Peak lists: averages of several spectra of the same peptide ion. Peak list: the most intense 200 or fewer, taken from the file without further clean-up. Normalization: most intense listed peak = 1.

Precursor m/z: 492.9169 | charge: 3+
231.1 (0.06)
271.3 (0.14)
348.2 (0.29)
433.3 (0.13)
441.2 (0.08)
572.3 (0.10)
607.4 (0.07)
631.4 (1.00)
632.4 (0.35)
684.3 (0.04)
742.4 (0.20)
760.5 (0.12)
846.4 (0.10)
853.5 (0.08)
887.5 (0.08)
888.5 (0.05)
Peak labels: 631.4 (y5); 887.5 (y7); 348.2 (b3); 231.1 (b4^2+); 846.4 (b7); 271.3 (y2-NH3); 742.4 (y6-NH3); 572.3 (b5-H2O); 433.3 (a4); 632.4 (y5 isotope); 888.5 (y7 isotope)
Matches:
  MESIEQQLTELR	probable, 90%
Calculated mass: 1475.7290 Da; Intensity explained: 87%; Backbone bonds with an ion: 4 of 11; Taxon: Escherichia coli

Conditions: Sample species: Escherichia coli. The fragments were produced by HCD. Fragment masses are of low resolution, good to about 0.5 m/z.